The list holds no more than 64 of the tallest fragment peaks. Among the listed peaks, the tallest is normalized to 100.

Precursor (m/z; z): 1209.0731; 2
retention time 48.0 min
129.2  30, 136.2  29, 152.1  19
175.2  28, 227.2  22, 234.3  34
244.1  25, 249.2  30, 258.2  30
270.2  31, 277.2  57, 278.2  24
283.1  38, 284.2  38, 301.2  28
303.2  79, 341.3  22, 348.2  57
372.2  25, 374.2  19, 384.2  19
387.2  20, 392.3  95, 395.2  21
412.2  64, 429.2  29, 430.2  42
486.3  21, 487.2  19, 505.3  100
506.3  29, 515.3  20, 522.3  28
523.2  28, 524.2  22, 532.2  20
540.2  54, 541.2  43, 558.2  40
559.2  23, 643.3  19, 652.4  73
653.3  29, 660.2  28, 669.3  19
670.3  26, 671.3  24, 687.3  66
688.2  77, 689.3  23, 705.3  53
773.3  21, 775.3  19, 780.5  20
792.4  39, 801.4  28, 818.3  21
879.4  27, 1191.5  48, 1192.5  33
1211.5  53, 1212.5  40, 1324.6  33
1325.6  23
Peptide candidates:
1) STLTSSGAM[Oxidation]AAVIGFQSPYNDQR | 90%
Chemical formula: C102H161N29O37S; Calculated monoisotopic mass: 2416.1329 Da; Precursor error: -0.5 ppm; Explained intensity: 24%; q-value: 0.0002; From protein: Cyclic di-GMP-binding protein (bcsB, Q8X5L8); Location: 653-675
Identified fragments: 136.2: immonium Y; 175.2: y1+; 303.2: y2+; 515.3: y4-NH3+; 532.2: y4+; 687.3: b8-H2O+; 705.3: b8+; 775.3: y6-NH3+; 792.4: y6+; 879.4: y7+; 1211.5: y10+; 1212.5: y10+ M+1; 1324.6: y11+; 1325.6: y11+ M+1

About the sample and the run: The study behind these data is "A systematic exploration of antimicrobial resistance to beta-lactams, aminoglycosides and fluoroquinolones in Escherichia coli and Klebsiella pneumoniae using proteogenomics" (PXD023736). The sample derives from Escherichia coli. Recorded for this sample: material: cell pellet; medium: Mueller-Hinton II broth; time: overnight culture. The digest was prepared with trypsin. Data were collected with HCD fragmentation on Orbitrap Fusion Lumos. MS2 resolution: low (0.5 m/z tolerance).